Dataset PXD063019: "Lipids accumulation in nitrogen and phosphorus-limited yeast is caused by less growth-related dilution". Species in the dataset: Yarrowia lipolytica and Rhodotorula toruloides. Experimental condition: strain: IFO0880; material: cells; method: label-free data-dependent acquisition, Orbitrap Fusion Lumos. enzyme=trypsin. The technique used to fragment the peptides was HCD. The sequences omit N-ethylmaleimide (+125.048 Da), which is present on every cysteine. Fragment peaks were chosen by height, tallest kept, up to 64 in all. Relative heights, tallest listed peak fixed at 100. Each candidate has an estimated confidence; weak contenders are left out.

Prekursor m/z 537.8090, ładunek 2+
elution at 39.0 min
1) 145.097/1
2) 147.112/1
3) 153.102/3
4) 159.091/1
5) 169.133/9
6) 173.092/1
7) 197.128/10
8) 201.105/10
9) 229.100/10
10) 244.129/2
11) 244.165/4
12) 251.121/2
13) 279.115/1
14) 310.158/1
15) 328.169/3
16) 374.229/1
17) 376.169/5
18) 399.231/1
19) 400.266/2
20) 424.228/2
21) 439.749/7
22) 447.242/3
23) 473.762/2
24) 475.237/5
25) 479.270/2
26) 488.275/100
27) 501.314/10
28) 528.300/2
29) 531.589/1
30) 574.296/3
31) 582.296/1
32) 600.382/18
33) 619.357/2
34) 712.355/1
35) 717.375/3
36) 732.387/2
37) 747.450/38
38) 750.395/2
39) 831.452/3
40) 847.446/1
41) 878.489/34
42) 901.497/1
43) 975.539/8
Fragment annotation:
147.112: y1
244.165: y2
400.266: y3
501.314: y4
600.382: y5
747.450: y6
374.229: y6++
878.489: y7
439.749: y7++
975.539: y8
488.275: y8++
197.128: b2
328.169: b3
475.237: b4
831.452: b7
479.270: y8-H2O++
310.158: b3-H2O
169.133: a2
447.242: a4
201.105: int PM-CO
229.100: int PM
251.121: int MF-CO
279.115: int MF
376.169: int PMF
732.387: int PMFVTR
Top candidate: VPMFVTRPK
Chance of being right: 99%
Modifications: none
Formula: C50H83N13O11S
Monoisotopic mass: 1073.6056 Da
Precursor error: -2.0 ppm
Explained intensity: 90%
Bond coverage: 8 of 8